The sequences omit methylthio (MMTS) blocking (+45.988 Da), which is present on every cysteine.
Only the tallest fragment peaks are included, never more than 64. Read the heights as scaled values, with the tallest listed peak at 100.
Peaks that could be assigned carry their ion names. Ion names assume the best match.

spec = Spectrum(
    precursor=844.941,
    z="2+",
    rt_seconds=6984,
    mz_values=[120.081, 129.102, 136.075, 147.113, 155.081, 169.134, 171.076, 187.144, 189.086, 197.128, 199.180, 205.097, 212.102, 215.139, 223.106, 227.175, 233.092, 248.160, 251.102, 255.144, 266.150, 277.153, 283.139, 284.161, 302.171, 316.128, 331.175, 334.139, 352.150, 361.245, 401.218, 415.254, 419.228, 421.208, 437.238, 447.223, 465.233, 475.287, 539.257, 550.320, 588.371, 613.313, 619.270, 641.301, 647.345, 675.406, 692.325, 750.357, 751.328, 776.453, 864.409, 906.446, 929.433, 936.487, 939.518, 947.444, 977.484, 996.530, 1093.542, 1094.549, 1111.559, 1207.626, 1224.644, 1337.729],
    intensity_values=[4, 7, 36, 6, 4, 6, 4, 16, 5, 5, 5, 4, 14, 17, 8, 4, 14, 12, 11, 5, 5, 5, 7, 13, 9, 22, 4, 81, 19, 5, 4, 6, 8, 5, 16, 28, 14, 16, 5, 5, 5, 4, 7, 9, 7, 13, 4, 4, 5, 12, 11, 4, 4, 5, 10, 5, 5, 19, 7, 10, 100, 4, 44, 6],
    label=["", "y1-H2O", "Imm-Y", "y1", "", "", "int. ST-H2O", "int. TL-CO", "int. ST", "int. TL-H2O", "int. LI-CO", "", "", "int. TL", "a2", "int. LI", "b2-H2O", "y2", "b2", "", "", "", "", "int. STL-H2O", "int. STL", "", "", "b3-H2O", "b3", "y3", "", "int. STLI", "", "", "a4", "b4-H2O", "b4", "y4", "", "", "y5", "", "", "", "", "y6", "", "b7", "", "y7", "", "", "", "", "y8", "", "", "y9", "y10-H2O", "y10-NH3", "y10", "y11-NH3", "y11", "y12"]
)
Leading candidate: YSTLIN[Deamidated]GYTSLNITK - 0.99
Modifications: deamidation on N6 | Molecular formula: C76H121N17O26 | Calculated mass: 1687.8669 Da | Intensity explained: 77% | Bonds covered: 13 of 14 | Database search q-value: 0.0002 | From protein: Adenylosuccinate synthetase (ADE12, P80210) | Location: 323-337 | Residues the ladder does not order: Y1-S2

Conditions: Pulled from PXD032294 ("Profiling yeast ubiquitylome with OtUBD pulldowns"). This sample is of Saccharomyces cerevisiae origin. Experimental condition: material: whole cell lysate, affinity pulldown eluate; medium: YPD; time: mid-exponential phase. Digestion enzyme: trypsin. The peptides were measured on Q Exactive.